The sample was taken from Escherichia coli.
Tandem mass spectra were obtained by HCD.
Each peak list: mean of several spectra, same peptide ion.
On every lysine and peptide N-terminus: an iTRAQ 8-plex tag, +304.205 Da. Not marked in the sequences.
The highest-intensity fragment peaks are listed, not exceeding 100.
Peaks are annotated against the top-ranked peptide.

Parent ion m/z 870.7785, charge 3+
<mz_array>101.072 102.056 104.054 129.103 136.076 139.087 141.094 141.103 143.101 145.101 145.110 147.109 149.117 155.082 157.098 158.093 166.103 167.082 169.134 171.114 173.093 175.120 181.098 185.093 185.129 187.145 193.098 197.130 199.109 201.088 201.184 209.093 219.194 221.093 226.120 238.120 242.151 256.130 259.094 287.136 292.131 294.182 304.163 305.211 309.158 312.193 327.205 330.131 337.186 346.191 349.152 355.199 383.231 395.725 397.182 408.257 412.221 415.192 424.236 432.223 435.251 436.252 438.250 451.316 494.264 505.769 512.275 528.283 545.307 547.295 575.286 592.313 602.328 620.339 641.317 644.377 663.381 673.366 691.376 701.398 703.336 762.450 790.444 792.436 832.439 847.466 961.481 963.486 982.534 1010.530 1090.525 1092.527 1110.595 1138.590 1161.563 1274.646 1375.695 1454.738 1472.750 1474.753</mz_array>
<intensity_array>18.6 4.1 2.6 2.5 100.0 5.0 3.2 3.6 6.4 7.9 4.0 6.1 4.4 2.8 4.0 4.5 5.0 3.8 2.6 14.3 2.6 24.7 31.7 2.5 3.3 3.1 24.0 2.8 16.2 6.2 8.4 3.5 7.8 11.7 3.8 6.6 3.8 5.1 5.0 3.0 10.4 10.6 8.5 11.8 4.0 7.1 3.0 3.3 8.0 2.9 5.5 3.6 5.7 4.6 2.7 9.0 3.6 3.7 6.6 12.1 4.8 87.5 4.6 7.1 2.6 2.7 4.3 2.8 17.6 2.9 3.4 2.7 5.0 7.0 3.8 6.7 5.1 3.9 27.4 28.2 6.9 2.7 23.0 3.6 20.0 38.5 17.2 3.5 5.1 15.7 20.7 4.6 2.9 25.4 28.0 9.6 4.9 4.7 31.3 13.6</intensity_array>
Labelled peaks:
101.072 Imm-Q
102.056 Imm-E
104.054 Imm-M
129.103 internal-VG-CO
136.076 Imm-Y
157.098 internal-VG
158.093 y1-NH3
167.082 internal-PS-H2O
171.114 internal-AV
173.093 internal-AE-CO
175.120 y1
181.098 internal-PT-H2O
185.093 internal-PS
185.129 internal-LA
193.098 internal-GY-CO
199.109 internal-PT
201.088 internal-AE
221.093 internal-GY
226.120 internal-QP
238.120 internal-PSA-H2O
242.151 internal-LQ
256.130 internal-PSA
259.094 internal-EE
287.136 y2-NH3
292.131 internal-YQ
294.182 internal-PTL-H2O
304.163 y2
305.211 cleaved tag
312.193 internal-PTL
330.131 internal-AEE
349.152 internal-GYQ
355.199 internal-PSAV
383.231 internal-PTLA
408.257 a1
412.221 internal-PSAVG
415.192 y3-NH3
432.223 y3
436.252 b1
512.275 internal-PTLAE
528.283 y4-NH3
545.307 y4
575.286 internal-PSAVGY
602.328 b3-H2O
620.339 b3
641.317 internal-PTLAEE
644.377 y5
663.381 a4
673.366 b4-H2O
691.376 b4
701.398 y6
762.450 a5
790.444 b5
832.439 y7
847.466 b6
961.481 y8
982.534 a7
1010.530 b7
1090.525 y9
1110.595 a8
1138.590 b8
1161.563 y10
1274.646 y11
1375.695 y12
1454.738 y13-H2O
1472.750 y13
Call: MPSAVGYQPTLAEEMGVLQER [very strong, 99%]
Elemental formula: C106[13C]7H184N29[15N]O36S2 | Bonds covered: 19 of 20 | Taxon: Escherichia coli | Stretches of unproven order: P2-S3